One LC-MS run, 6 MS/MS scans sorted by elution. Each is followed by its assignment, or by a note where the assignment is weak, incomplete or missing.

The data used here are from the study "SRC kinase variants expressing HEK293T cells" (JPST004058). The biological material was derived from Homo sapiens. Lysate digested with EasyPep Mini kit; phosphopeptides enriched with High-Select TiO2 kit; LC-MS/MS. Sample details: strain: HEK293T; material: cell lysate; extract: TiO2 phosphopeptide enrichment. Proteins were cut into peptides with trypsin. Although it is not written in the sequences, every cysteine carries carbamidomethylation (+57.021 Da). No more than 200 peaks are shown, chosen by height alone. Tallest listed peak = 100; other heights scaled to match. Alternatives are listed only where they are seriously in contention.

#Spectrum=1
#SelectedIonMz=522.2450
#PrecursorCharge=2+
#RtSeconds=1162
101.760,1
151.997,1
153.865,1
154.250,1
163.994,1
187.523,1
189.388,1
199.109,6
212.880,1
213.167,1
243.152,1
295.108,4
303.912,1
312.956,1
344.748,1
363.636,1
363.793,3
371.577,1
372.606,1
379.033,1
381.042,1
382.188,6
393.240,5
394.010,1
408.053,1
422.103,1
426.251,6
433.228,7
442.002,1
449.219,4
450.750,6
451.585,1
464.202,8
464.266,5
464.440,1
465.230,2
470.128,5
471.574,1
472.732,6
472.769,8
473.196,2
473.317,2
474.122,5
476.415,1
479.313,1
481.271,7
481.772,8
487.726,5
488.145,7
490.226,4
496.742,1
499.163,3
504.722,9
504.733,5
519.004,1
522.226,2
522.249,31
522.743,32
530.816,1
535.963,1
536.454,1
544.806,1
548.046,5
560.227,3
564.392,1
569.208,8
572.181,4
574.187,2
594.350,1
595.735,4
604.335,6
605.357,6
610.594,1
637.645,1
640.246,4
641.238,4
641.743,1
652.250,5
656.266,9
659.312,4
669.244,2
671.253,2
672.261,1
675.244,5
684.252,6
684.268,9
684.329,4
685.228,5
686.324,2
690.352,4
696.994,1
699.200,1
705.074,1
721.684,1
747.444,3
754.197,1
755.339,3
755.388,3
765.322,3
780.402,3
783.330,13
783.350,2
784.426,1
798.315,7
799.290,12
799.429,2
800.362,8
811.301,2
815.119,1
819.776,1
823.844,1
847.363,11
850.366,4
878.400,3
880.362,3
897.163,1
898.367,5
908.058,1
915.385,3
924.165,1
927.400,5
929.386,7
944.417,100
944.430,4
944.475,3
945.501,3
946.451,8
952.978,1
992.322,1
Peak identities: y5 at 604.335; y6 at 847.363; y7 at 944.417; b4 at 569.208; b6 at 783.330; y7-NH3 at 927.400; y7-NH3^2+ at 464.202; b5-H2O at 652.250; b6-H2O at 765.322; b7-NH3 at 880.362; a6 at 755.339; precursor^2+ at 522.249; internal-PY(ph)ETL at 684.268; internal-PY(ph)ETLN at 798.315
Peptide: VPY(ph)ETLNK
Confidence: near certain, 99%

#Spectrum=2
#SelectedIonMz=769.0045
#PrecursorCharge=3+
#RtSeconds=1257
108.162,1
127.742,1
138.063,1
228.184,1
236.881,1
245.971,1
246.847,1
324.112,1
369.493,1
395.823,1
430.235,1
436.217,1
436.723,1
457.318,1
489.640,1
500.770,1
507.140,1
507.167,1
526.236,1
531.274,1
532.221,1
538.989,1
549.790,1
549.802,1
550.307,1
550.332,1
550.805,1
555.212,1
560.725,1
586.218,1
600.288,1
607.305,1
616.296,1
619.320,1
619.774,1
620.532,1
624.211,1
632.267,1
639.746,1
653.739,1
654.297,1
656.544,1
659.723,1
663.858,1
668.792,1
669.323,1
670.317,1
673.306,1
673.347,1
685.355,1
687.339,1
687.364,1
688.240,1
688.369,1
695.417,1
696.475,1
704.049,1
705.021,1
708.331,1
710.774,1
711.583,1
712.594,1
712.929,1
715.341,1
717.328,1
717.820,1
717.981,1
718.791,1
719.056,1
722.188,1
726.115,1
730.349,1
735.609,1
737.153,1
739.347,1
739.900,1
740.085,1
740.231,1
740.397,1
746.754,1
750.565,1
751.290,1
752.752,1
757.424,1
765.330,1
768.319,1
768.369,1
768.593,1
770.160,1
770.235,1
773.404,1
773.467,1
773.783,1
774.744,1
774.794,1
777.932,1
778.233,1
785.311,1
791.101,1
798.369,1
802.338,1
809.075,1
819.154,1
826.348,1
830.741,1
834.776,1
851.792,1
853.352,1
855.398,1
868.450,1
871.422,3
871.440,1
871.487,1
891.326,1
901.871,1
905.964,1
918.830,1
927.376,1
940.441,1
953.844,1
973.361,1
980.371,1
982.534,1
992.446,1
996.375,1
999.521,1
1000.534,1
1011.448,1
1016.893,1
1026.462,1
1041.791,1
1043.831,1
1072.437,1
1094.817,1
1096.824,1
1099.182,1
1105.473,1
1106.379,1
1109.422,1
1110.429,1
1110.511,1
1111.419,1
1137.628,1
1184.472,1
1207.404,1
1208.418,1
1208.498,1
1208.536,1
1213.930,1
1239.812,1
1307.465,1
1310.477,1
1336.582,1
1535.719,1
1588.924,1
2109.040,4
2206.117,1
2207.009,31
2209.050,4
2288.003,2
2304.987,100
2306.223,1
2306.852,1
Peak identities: y5 at 616.296; y6 at 687.339; y8 at 871.422; y8^2+ at 436.217; y9 at 999.521; y10^2+ at 549.802; y11^2+ at 607.305; y12^2+ at 663.858; b2 at 324.112; b6 at 722.188; b10 at 1207.404; b11^2+ at 653.739; y6-H2O at 669.323; y6-NH3 at 670.317; b6-H3PO4 at 624.211; b10-H3PO4 at 1109.422; b10-H3PO4^2+ at 555.212; b11-H3PO4 at 1208.498; b12-H3PO4 at 1336.582; b12-H3PO4^2+ at 668.792; b13-H3PO4^2+ at 717.328; precursor at 2304.987; y8^2+ M+1 at 436.723; y10^2+ M+1 at 550.307; b10-H3PO4 M+1 at 1110.429; b10 M+1 at 1208.418
Peptide: S(ph)RSGSS(ph)QELDVKPSASPQER
Confidence: long shot, 10%
Could also be: S(ph)RSGS(ph)SQELDVKPSASPQER - long shot, 10%; S(ph)RS(ph)GSSQELDVKPSASPQER - long shot, 10%; SRS(ph)GSS(ph)QELDVKPSASPQER - long shot, 10%
Same sequence; the site is what is uncertain.

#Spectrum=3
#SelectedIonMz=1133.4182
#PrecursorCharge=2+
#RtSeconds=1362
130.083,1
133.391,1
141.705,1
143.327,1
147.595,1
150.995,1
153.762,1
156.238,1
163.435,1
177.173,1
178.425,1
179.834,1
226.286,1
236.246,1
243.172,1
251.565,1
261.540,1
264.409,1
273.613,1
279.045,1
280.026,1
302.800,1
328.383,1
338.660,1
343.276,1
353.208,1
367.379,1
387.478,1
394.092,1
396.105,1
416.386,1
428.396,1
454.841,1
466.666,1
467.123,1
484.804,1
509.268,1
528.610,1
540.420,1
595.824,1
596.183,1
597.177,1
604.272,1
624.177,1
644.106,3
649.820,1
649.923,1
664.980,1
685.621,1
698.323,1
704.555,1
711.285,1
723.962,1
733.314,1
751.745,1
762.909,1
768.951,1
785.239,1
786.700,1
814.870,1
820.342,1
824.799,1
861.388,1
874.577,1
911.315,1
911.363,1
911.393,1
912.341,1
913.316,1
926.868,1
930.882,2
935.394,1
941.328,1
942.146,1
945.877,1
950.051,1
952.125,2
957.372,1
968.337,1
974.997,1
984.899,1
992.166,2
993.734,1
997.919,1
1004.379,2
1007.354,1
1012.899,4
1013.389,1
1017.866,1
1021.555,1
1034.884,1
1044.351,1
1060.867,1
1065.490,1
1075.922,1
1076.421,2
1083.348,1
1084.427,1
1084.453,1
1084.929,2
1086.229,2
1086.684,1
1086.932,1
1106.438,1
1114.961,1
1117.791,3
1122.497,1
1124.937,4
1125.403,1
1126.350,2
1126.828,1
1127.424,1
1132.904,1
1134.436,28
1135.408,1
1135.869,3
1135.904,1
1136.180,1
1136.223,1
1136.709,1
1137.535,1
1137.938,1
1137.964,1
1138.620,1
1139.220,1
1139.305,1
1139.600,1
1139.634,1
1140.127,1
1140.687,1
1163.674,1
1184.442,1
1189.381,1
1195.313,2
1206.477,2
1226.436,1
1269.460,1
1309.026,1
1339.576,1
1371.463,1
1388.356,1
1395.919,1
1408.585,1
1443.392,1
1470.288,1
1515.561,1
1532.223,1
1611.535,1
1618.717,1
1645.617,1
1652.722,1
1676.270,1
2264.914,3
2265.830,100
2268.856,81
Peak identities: y5 at 604.272; y6 at 733.314; y7 at 820.342; b3 at 396.105; b5 at 596.183; b8 at 911.315; b9 at 968.337; y18-H2O^2+ at 926.868; b7-H3PO4 at 698.323; b10-H2O at 1007.354; precursor-H3PO4^2+ at 1084.427; precursor at 2265.830; precursor-H3PO4^2+ M+1 at 1084.929
Peptide: S(ph)PMAESLDGGCSSSSEDQGER
Confidence: likely, 80%

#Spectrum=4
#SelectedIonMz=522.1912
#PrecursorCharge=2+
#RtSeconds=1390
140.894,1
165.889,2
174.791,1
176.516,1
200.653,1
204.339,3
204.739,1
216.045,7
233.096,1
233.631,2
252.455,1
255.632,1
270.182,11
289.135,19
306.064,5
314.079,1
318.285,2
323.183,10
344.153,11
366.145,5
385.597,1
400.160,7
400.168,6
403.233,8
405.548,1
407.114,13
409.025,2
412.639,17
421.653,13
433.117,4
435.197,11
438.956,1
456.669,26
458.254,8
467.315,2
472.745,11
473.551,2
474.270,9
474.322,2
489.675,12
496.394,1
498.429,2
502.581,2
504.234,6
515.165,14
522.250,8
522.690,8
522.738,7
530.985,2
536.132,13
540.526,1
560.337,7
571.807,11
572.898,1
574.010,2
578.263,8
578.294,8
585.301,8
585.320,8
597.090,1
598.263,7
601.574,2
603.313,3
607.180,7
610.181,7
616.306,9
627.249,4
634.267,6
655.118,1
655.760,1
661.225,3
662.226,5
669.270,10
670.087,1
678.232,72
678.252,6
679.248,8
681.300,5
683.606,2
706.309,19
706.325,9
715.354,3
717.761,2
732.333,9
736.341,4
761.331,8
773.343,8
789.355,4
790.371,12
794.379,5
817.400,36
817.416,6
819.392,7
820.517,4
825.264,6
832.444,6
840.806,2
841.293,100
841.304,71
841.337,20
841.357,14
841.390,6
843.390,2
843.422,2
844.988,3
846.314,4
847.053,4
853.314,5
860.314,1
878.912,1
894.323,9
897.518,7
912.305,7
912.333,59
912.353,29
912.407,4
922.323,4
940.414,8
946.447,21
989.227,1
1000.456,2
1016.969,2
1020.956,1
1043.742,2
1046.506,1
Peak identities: y3 at 435.197; y4 at 678.232; y5 at 841.293; y6 at 912.333; y6^2+ at 456.669; b3 at 366.145; y2-NH3 at 289.135; y5-NH3^2+ at 412.639; y6-H2O at 894.323; internal-AYY(ph)E at 607.180
Peptide: MAYY(ph)EMR
Confidence: very likely, 95%

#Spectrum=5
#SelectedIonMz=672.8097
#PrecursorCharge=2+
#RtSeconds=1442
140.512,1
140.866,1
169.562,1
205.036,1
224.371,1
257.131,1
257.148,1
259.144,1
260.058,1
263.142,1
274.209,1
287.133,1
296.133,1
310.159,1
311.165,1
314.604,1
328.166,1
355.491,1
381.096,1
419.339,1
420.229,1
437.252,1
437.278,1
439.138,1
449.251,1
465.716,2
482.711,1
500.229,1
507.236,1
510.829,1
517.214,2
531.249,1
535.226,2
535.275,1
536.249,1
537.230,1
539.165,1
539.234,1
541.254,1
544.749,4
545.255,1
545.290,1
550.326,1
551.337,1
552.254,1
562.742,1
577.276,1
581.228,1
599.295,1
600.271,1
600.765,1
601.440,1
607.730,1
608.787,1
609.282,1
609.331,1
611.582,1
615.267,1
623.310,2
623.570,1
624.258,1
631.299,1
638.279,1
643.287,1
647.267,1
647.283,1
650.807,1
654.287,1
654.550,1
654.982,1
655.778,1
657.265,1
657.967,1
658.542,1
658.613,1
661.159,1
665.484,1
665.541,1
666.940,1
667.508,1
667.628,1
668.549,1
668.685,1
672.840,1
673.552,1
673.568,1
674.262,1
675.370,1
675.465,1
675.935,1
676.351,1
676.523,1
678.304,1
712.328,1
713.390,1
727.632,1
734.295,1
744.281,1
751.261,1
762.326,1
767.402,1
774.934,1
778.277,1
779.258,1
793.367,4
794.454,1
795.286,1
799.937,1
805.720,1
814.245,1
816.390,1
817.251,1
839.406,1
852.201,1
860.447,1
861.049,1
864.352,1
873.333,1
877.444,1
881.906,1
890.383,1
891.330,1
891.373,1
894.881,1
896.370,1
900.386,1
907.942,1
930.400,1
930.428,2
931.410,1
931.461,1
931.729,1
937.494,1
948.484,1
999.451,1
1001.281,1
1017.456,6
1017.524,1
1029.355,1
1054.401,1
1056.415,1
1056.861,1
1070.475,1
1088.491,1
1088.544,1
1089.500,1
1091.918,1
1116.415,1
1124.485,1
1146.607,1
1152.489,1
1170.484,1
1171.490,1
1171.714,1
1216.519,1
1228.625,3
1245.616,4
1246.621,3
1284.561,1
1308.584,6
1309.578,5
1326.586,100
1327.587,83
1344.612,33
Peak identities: y3 at 517.214; y5 at 793.367; y6 at 930.428; y6^2+ at 465.716; y7 at 1017.456; y8 at 1088.491; y8^2+ at 544.749; y9^2+ at 608.787; b3 at 328.166; b5 at 552.254; b9 at 1170.484; y7-H2O at 999.451; y7-H2O^2+ at 500.229; y8-H2O at 1070.475; y9-NH3^2+ at 600.271; b5-NH3 at 535.226; b8-NH3 at 1054.401; b9-H2O at 1152.489; precursor at 1344.612; y8^2+ M+1 at 545.255; y8 M+1 at 1089.500; b9 M+1 at 1171.490
Peptide: QQASHYLY(ph)VR
Confidence: likely, 65%
Could also be: QQASHY(ph)LYVR - long shot, 25%
Same sequence; the site is what is uncertain.

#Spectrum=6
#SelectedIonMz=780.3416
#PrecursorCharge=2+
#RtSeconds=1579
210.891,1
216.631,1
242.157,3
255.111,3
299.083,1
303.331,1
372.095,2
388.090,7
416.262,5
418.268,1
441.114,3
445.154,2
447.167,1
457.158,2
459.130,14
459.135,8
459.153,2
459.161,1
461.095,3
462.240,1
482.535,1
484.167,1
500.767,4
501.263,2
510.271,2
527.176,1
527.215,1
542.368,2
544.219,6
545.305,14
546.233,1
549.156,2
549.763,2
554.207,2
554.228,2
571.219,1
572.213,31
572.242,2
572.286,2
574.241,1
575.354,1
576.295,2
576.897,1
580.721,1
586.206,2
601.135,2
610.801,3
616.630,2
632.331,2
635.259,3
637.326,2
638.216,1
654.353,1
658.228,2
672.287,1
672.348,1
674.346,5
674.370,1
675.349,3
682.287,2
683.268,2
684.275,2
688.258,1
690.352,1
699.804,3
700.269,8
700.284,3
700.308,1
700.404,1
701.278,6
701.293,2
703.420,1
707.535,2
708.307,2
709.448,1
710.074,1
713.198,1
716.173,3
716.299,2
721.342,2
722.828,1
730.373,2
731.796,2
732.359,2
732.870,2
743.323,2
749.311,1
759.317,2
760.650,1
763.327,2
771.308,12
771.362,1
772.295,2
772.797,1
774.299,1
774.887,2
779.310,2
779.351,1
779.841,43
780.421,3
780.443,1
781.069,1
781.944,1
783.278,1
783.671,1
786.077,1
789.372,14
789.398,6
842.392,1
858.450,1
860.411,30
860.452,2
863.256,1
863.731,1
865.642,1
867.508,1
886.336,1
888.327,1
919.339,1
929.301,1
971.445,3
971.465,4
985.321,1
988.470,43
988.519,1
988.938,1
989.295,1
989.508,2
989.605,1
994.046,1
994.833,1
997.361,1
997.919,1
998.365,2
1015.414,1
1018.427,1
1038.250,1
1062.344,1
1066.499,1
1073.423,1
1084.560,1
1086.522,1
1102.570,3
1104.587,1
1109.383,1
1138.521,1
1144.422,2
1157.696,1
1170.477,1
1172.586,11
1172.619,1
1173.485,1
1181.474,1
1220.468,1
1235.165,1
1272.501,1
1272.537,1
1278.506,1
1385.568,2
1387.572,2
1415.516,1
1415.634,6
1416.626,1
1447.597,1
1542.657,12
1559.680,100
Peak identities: y3 at 416.262; y4 at 545.305; y5 at 674.346; y6 at 789.372; y7 at 860.411; y8 at 988.470; y10 at 1172.586; y11 at 1415.634; y11^2+ at 708.307; b3 at 388.090; b4 at 459.130; b5 at 572.213; b6 at 700.269; b7 at 771.308; b8 at 886.336; b10 at 1144.422; b12 at 1385.568; y6-H2O at 771.362; y7-H2O at 842.392; y8-NH3 at 971.445; y11-NH3^2+ at 699.804; b4-H2O at 441.114; b5-H2O at 554.207; b9-H2O at 997.361; a5 at 544.219; precursor at 1559.680; internal-GY(ph)A at 372.095; internal-ADEE at 445.154; y5 M+1 at 675.349; y11-NH3^2+ M+1 at 700.308; y11 M+1 at 1416.626
Peptide: SGY(ph)AIQADEEQLR
Confidence: near certain, 99%